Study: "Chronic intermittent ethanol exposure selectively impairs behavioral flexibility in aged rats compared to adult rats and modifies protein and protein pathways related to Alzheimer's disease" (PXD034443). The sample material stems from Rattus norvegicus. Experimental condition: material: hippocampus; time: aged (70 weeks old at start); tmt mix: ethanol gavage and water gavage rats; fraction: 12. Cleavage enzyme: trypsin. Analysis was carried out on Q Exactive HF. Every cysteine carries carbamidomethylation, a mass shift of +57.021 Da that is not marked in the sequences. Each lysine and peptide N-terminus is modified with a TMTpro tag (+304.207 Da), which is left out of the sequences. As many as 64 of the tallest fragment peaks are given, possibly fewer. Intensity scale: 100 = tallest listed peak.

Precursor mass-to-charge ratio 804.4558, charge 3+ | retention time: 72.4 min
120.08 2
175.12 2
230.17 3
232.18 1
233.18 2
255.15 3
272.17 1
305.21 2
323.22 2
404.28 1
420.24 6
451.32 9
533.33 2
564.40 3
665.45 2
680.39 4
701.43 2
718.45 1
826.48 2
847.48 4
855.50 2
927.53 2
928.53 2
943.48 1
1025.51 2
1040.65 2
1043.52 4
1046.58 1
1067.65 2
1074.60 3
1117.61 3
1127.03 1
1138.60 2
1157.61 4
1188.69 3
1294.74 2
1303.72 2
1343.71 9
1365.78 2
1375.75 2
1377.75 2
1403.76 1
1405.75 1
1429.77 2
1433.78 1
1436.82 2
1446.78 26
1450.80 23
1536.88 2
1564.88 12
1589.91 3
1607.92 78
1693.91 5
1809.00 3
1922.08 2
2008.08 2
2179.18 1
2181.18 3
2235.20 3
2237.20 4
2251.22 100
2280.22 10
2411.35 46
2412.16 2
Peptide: VASRPGPVPEAAQPFLFAPR (high, 90%)
Modified residues: only the fixed ones
Calculated mass: 2410.3446 Da
Precursor mass error: +0.4 ppm
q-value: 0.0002
Observed mass: 2410.346 Da
Residues whose order the peaks leave open: A2-R4, P5-V8, P9-E10, P14-F15, F17-A18
Marked peaks:
175.12 y1 +R
272.17 y2 +P
847.48 y7
1046.58 y9 +AQ
1117.61 y10 +A
1343.71 y12 +PE
1693.91 y16
2008.08 y19 +ASR
404.28 b1 +V
718.45 b4 +ASR
1294.74 b10
1365.78 b11 +A
1436.82 b12 +A
1564.88 b13 +Q
1809.00 b15 +PF
1922.08 b16 +L
255.15 y2-NH3
701.43 b4-NH3
855.50 b6-NH3
1536.88 a13
2411.35 p
120.08 imm F
305.21 intact tag